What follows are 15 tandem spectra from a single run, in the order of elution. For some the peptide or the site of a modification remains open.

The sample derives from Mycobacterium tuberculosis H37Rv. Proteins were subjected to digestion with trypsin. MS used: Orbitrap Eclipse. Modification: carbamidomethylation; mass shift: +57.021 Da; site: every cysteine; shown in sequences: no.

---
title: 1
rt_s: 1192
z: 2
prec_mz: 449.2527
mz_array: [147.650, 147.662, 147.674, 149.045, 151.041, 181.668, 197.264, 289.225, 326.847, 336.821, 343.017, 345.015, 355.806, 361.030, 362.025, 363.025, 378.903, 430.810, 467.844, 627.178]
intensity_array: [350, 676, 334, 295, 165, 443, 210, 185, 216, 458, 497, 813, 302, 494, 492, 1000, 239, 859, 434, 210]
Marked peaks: nothing assigned
Peptide call: none found

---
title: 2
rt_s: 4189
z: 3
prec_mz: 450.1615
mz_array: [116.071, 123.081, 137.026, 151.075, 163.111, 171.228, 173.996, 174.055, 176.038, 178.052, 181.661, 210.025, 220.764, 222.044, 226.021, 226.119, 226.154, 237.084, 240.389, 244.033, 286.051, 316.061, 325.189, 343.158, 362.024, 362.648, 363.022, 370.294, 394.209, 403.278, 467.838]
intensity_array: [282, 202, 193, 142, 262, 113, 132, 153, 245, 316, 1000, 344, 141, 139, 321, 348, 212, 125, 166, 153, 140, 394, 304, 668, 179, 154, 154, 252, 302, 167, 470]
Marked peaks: nothing assigned
Peptide call: unknown

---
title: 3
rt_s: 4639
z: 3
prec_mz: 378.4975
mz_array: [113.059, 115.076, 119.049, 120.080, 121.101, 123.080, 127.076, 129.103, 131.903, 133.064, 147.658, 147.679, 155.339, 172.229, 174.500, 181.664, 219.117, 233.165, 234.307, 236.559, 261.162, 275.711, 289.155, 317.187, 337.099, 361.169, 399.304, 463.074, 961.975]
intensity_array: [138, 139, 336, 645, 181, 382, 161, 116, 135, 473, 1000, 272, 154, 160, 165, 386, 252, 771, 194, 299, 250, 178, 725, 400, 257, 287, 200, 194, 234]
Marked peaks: nothing assigned
Peptide call: no reliable match

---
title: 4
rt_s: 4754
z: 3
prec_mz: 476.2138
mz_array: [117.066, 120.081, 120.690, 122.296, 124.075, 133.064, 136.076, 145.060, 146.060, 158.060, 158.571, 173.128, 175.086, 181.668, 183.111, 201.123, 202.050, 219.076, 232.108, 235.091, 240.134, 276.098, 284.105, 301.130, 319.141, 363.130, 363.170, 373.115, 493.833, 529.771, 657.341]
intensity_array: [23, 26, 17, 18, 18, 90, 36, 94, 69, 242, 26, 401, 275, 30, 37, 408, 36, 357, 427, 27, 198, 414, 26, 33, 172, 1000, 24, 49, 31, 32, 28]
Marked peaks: nothing assigned
Peptide call: no peptide assigned

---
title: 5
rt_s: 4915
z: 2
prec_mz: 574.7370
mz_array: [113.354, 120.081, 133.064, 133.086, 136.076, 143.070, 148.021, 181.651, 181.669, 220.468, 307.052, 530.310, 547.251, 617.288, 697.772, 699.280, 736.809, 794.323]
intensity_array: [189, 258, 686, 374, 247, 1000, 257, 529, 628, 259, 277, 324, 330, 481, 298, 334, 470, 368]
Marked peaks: nothing assigned
Peptide call: unidentified

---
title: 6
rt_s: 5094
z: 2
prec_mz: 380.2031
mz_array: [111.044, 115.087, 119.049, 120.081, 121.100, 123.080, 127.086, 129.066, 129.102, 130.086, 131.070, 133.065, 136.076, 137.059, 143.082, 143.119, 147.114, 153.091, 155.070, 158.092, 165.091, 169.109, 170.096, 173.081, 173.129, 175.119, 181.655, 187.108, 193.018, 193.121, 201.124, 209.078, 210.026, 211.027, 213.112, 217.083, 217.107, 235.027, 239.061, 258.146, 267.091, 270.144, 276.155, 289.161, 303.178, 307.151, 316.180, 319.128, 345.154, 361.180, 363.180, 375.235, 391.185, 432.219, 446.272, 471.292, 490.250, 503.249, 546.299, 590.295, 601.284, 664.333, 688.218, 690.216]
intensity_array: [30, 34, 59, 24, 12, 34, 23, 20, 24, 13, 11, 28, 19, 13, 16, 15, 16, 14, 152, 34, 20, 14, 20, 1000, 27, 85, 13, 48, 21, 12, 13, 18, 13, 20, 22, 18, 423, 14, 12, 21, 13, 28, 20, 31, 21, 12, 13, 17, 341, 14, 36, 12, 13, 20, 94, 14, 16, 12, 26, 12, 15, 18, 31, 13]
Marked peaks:
175.12,y1
361.18,y3
432.22,y4
503.25,y5
158.09,y1-NH3
Peptide call: (+42.01)-LTAAADR (0.70); else none of these (0.30)

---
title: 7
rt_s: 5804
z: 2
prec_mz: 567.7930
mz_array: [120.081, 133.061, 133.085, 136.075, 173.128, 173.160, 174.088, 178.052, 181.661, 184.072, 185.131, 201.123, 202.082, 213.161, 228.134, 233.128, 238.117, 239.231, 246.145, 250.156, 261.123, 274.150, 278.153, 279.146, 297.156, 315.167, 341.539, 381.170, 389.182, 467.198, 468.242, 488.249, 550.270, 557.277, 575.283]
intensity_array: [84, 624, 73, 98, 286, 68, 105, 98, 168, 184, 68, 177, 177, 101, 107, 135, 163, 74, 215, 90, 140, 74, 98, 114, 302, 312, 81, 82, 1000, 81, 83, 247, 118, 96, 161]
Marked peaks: nothing assigned
Peptide call: no peptide assigned

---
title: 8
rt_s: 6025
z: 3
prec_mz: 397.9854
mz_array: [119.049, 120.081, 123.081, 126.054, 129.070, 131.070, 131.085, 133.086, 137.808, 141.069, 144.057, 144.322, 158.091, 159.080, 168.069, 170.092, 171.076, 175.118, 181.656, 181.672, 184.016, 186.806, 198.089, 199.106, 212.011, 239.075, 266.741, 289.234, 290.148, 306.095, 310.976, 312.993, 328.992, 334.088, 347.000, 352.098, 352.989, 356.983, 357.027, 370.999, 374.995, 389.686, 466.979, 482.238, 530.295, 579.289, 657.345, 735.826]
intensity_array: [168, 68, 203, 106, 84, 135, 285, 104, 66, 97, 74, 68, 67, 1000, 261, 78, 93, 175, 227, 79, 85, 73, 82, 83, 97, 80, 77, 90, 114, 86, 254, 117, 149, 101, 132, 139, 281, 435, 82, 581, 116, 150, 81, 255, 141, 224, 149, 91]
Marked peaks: nothing assigned
Peptide call: unassigned

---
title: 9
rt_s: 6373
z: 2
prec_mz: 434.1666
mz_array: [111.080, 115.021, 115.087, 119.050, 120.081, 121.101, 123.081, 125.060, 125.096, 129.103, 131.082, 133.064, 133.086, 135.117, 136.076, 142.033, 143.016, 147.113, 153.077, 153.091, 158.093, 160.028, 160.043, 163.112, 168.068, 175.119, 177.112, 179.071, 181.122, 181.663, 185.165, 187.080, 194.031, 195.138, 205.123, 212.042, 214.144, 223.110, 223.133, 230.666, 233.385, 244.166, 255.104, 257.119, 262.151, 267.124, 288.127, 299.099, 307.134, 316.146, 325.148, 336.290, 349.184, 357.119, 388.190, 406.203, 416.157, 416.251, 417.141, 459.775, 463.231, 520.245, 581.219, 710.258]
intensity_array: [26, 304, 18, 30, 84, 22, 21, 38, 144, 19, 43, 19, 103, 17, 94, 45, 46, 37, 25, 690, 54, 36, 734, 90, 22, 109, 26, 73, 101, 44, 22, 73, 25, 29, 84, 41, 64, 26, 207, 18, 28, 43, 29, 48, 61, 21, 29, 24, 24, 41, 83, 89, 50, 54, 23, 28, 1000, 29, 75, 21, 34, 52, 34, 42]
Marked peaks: nothing assigned
Peptide call: no confident match

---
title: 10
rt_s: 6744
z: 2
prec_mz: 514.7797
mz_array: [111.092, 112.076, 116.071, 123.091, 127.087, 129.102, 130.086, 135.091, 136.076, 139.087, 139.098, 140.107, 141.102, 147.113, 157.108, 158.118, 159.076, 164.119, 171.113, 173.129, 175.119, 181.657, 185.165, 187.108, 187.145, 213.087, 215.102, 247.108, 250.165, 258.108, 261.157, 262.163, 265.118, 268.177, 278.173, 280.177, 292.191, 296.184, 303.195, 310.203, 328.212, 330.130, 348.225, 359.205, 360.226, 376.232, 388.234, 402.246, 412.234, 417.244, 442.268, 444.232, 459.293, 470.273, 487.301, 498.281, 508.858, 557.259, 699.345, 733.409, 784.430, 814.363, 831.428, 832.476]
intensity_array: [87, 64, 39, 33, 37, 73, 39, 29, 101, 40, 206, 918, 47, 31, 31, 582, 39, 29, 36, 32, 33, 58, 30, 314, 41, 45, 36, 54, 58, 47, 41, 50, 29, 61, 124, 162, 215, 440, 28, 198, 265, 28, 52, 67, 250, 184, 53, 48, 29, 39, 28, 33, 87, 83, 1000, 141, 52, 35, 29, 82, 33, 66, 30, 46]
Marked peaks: nothing assigned
Peptide call: unassigned

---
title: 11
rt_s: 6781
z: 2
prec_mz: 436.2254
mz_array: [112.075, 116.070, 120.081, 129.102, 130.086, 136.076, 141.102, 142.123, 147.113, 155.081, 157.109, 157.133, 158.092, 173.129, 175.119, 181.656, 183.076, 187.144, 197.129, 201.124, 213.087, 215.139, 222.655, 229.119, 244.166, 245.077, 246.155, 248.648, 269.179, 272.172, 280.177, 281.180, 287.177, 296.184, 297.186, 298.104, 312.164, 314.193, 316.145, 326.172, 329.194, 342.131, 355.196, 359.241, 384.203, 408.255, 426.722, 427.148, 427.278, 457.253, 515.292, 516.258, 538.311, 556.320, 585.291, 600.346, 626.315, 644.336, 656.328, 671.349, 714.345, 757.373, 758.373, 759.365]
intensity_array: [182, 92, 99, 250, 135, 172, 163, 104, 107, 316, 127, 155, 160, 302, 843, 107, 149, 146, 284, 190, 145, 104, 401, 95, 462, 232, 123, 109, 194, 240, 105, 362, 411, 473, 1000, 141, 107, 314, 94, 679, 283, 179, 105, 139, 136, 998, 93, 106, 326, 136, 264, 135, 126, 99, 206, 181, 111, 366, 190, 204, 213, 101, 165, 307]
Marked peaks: nothing assigned
Peptide call: unknown

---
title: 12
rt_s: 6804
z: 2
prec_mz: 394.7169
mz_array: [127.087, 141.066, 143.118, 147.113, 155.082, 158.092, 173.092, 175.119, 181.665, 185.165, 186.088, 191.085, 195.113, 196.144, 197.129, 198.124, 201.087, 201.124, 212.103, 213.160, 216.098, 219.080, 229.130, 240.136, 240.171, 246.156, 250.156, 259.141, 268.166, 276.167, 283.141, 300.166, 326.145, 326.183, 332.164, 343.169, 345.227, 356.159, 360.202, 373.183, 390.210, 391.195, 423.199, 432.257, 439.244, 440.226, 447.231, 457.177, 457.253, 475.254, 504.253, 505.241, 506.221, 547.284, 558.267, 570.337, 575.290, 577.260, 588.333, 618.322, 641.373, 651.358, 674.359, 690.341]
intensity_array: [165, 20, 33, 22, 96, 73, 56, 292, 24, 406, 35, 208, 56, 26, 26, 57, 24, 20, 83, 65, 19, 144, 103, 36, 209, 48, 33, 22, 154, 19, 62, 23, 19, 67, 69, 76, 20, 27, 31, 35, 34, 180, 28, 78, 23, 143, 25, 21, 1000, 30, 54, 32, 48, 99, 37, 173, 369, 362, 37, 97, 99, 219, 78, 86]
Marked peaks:
175.12,y1
246.16,y2
432.26,y4
618.32,y6
158.09,y1-NH3
229.13,y2-NH3
143.12,a2
Peptide call: VAGEVSAR (0.60); else LGVENTR (0.10); else none of these (0.30)
More than one peptide fits the precursor and some of the fragments.
Likely co-fragmented peptide: LVANNTR (2+, m/z 394.22): b2 213.16, y2 276.17, y3 390.21, y4 504.25, y5 575.29, y6 674.36

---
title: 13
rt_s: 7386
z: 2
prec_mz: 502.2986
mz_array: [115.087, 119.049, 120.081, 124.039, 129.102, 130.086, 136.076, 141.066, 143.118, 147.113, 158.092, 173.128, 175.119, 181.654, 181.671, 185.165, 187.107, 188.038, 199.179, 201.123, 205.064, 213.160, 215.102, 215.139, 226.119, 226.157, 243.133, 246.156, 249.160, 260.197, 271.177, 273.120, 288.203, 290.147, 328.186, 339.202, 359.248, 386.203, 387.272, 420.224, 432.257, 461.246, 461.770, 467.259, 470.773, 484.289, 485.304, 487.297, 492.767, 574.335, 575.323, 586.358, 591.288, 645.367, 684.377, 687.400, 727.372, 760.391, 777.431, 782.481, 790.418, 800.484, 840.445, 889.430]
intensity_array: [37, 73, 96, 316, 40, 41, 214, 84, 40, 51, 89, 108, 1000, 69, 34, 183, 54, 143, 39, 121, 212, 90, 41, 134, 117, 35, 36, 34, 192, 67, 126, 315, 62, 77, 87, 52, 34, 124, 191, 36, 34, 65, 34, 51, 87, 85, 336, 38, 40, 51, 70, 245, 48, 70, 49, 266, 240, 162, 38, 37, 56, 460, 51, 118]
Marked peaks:
175.12,y1
246.16,y2
487.30,y4
645.37,b5
158.09,y1-NH3
120.08,immonium F
Peptide call: RRFGQLAR (0.65); else none of these (0.35)

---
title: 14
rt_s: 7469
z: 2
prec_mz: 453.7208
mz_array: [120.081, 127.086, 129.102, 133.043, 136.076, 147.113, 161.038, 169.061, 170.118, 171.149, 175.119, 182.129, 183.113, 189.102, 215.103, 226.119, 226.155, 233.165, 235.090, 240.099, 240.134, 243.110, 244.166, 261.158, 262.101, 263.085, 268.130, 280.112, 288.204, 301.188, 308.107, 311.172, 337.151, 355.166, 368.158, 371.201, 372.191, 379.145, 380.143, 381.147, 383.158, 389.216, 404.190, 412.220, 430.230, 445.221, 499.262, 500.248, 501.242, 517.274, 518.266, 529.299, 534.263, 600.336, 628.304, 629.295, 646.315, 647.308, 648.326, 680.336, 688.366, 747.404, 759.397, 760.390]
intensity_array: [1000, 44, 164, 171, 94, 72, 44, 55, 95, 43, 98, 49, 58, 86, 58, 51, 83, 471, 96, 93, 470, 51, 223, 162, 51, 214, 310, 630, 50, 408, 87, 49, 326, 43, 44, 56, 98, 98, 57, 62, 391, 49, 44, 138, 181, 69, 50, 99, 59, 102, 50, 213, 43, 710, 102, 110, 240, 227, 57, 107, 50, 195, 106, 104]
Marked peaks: nothing assigned
Peptide call: none found

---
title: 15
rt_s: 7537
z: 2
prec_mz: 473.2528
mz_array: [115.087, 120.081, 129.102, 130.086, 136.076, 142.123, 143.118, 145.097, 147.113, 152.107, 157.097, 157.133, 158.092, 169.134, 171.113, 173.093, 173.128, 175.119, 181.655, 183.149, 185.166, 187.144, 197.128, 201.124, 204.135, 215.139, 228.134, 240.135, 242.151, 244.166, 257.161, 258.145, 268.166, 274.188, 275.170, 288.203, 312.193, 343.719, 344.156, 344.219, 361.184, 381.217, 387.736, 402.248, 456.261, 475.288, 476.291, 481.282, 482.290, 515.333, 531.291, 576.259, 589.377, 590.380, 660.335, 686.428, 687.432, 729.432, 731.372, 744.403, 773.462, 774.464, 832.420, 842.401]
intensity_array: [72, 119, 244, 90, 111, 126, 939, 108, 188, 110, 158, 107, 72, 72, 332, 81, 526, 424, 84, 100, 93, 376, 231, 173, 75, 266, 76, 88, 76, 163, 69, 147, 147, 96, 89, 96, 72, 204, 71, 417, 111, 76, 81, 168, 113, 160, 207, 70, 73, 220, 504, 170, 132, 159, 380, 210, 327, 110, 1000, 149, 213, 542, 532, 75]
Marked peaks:
175.12,y1
361.18,y3
531.29,y5
660.34,y6
731.37,y7
832.42,y8
215.14,b2
158.09,y1-NH3
344.16,y3-NH3
456.26,y4-H2O
197.13,b2-H2O
268.17,b3-H2O
187.14,a2
228.13,internal GLG
Peptide call: LTAEGLGER (0.95)